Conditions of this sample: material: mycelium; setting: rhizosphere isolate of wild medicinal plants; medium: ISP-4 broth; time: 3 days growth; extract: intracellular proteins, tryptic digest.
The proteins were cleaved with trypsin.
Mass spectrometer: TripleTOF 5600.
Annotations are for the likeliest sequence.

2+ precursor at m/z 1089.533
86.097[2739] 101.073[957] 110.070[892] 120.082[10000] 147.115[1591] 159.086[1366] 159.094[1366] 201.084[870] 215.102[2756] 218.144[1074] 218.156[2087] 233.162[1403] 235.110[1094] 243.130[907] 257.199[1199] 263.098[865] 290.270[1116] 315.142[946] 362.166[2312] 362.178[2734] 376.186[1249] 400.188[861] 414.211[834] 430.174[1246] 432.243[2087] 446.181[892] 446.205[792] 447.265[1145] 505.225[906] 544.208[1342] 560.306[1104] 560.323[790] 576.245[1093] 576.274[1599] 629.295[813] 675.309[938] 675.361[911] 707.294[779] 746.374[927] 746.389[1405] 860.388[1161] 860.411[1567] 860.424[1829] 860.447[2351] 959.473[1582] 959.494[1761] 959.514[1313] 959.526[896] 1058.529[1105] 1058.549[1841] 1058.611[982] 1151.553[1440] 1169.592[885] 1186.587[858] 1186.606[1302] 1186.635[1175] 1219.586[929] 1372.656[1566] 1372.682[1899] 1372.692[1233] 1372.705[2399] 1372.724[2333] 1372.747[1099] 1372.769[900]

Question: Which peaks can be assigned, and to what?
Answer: 147.12 [y(1) +K]; 432.24 [y(4) +DVA]; 560.31 [y(5) +Q]; 746.39 [y(6) +W]; 860.42 [y(7) +N]; 959.49 [y(8) +V]; 1058.55 [y(9) +V]; 1186.64 [y(10) +Q]; 1372.71 [y(11) +W]; 215.10 [b(2) +VD]; 362.17 [b(3) +F]; 1219.59 [b(10)]; 1169.59 [y(10)-NH3]; 376.19 [internal-DFI]; 414.21 [internal-WQV]; 430.17 [internal-WQD]; 86.10 [immonium L/I]; 120.08 [immonium F]; 159.09 [immonium W]

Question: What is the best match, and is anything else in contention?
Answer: VDFIEAMWQVVNWQDVAK
Confidence in the match: 0.99
Close rivals: nothing close

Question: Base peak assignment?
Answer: m/z 120.082 represents immonium F, namely the immonium ion of phenylalanine.

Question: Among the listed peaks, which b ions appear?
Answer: b2, b3 and b10.

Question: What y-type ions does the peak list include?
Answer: y1, y4, y5, y6, y7, y8, y9, y10 and y11.